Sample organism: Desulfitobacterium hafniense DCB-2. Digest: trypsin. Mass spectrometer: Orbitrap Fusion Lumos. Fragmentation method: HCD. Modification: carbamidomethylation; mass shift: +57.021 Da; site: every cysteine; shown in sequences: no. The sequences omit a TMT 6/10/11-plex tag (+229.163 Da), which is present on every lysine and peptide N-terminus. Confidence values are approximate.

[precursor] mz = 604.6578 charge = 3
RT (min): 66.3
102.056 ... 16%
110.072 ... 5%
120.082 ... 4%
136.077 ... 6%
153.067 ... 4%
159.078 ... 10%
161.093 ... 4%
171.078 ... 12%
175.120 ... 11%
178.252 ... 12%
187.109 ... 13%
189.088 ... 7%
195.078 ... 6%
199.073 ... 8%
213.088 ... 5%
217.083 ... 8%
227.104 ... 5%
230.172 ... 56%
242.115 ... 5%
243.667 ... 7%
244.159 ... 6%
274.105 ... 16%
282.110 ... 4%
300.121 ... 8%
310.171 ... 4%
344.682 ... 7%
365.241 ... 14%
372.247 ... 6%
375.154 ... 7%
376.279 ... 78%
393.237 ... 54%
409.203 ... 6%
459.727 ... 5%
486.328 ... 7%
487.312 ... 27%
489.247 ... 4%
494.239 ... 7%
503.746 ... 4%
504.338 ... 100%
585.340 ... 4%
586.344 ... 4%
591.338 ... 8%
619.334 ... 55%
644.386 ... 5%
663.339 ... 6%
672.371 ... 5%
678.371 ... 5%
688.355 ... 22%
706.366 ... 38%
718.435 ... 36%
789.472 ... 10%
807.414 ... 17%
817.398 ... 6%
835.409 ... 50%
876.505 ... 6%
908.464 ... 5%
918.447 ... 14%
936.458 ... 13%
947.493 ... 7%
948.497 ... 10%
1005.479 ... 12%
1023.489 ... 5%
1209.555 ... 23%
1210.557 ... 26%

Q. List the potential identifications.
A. YPESETSADVQK
Probability correct: 99%

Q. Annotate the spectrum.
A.
504.338,y2
376.279,y1
230.172,whole tag
619.334,b3
393.237,b1
835.409,b5
706.366,b4
718.435,y4
487.312,y2-17
1210.557,b9 13C
1209.555,b9
688.355,b4-18
807.414,a5
102.056,immonium E
274.105,internal SAD
365.241,a1
918.447,b6-18
936.458,b6
171.078,internal TS-18
1005.479,b7-18
159.078,internal SA
789.472,y5
591.338,a3
217.083,internal ES
199.073,internal ES-18
189.088,internal TS
375.154,internal TSAD
486.328,y2-18
244.159,y2-17^2+
817.398,b5-18
876.505,y6
136.077,immonium Y
908.464,a6
1023.489,b7
678.371,a4
227.104,internal PE
161.093,internal TS-28

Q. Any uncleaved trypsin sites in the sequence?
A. Missed sites: 0.

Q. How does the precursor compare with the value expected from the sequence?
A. Error +8.9 ppm vs. calculated m/z 604.6524.

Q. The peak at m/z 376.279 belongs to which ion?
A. The peak at m/z 376.279 is y1: the last residue (K), charge 1+.

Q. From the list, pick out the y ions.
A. y1, y2, y4, y5 and y6.